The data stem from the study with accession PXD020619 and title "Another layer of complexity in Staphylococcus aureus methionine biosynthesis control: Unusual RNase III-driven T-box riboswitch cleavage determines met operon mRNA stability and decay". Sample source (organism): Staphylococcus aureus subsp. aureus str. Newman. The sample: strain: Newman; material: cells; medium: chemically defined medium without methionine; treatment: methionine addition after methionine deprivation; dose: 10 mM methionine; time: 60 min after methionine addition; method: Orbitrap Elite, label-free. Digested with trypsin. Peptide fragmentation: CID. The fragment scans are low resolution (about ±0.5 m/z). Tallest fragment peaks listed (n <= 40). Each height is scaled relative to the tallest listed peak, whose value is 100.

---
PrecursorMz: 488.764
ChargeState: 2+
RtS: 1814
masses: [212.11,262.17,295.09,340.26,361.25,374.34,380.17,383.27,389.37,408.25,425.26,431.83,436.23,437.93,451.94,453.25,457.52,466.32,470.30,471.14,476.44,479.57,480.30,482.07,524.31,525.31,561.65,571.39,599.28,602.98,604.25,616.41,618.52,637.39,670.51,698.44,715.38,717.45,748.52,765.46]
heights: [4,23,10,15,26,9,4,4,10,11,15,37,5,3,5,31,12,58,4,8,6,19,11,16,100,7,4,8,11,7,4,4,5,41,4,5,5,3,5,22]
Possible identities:
* [Carbamidomethyl]-GPQIYVSR | 75%
Neutral mass: 975.513 Da
Peak identities:
* 262.17 = y2
* 361.25 = y3
* 524.31 = y4
* 637.39 = y5
* 765.46 = y6
* 383.27 = y6++
* 431.83 = y7++
* 212.11 = b2
* 340.26 = b3
* 453.25 = b4
* 616.41 = b5
* 715.38 = b6
* 748.52 = y6-NH3
* 374.34 = y6-H2O++
* 436.23 = b4-NH3
* 599.28 = b5-NH3
* 698.44 = b6-NH3
* 425.26 = a4
* 525.31 = y4 M+1